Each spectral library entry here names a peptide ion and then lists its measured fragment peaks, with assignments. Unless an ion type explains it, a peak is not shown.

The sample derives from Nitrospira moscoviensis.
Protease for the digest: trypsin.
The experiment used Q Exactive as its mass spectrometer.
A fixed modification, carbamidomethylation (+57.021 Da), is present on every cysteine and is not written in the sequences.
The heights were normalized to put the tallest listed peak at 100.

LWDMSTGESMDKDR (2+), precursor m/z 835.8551
159.0913;17.67 [immonium W]
175.1173;68.54 [y1]
272.1742;43.61 [a2]
300.1691;33.30 [b2]
415.1947;100.00 [b3]
418.2372;34.94 [y3]
628.7644;15.20 [y11(2+)]
751.3344;38.79 [y6]
937.4004;29.31 [y8]
1038.4609;25.22 [y9]
1125.4808;41.77 [y10]
1256.5245;30.09 [y11]
1371.5352;60.62 [y12]
Estimated confidence: 0.99